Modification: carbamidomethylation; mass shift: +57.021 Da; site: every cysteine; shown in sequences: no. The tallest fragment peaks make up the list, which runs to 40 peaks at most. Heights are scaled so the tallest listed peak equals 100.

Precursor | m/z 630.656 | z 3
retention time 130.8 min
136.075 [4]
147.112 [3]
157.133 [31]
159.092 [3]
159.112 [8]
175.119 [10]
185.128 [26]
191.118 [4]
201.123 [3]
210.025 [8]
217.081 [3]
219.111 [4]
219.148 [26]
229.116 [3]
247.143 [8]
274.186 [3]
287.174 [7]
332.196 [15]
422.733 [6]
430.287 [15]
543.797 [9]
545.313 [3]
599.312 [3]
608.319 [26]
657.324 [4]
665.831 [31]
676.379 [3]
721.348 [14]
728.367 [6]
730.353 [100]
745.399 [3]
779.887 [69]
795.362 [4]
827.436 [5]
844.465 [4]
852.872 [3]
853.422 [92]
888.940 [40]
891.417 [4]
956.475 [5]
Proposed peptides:
1. LAFVEDELEVAEDRVR: 99%
Modified residues: none | Calculated monoisotopic mass: 1888.9531 Da | Share of listed intensity explained: 92% | Species: Drosophila melanogaster
Fragment matches:
175.119 y1
274.186 y2
430.287 y3
545.313 y4
745.399 y6
844.465 y7
422.733 y7++
543.797 y9++
608.319 y10++
665.831 y11++
730.353 y12++
779.887 y13++
853.422 y14++
888.940 y15++
185.128 b2
332.196 b3
728.367 y6-NH3
827.436 y7-NH3
956.475 y8-NH3
599.312 y10-H2O++
721.348 y12-H2O++
657.324 b6-H2O
157.133 a2
191.118 int(AF-CO)
201.123 int(VE-CO)
219.111 int(AF)
219.148 int(FV-CO)
229.116 int(VE)
247.143 int(FV)

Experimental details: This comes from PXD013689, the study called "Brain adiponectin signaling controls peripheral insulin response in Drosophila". The biological material was derived from Drosophila melanogaster. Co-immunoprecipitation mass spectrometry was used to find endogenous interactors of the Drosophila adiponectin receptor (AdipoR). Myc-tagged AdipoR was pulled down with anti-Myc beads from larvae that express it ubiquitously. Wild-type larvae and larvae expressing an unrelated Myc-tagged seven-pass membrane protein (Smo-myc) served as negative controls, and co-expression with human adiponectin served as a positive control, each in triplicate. Sample conditions: material: whole larvae lysate; extract: anti-Myc immunoprecipitation. The proteins had been digested by trypsin. Which instrument? Q Exactive.